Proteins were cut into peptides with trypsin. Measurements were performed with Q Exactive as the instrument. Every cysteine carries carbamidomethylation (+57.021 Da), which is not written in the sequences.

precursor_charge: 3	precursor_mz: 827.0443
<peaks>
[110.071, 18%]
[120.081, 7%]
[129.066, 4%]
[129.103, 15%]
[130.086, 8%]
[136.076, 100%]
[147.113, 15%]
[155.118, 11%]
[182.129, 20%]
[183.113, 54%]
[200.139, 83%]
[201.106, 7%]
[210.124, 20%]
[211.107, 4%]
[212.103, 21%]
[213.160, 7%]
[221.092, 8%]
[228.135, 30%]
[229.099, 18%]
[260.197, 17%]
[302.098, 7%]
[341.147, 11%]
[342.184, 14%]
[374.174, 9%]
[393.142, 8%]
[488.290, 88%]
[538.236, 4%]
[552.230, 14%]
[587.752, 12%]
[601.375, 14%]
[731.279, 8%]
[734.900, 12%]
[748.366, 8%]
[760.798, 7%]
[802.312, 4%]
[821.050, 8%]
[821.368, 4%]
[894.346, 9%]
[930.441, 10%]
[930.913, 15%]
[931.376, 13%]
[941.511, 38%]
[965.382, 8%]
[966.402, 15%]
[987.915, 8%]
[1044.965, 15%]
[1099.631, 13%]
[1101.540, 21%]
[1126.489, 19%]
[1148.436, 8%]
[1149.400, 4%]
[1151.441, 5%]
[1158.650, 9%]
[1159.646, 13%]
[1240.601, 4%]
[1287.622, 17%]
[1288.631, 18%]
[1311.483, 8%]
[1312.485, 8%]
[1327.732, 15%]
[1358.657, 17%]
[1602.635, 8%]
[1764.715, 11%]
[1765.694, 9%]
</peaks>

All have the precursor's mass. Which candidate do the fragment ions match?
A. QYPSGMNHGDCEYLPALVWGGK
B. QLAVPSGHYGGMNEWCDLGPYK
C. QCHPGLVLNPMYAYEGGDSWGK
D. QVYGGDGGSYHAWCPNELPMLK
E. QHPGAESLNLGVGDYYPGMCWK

D (QVYGGDGGSYHAWCPNELPMLK). Matched b and y ion counts: 1 for A, 1 for B, 1 for C, 12 for D and 3 for E.

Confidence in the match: almost certain
Annotation: 136.08: immonium Y, 488.29: y4+, 200.14: a2+, 941.51: y8+, 228.14: b2+, 1101.54: y9+, 212.10: int PN, 210.12: b2-H2O+, 1126.49: y20++, 1288.63: y10+ 13C, 229.10: int PM, 110.07: immonium H, 260.20: y2+, 1358.66: y11+, 1287.62: y10+, 129.10: y1-H2O+, 147.11: y1+, 966.40: b10-H2O+, 601.38: y5+, 552.23: b11-H2O++, 342.18: int LPM, 931.38: b17-NH3++, 587.75: b12-H2O++, 341.15: int PNE, 930.44: y16++, 374.17: b3-NH3+, 393.14: int YGGD, 221.09: int YG, 748.37: y12++, 987.92: b18-NH3++, 130.09: y1-NH3+, 760.80: b14-H2O++, 201.11: int PM-CO, 821.37: precursor-NH3+++, 211.11: b2-NH3+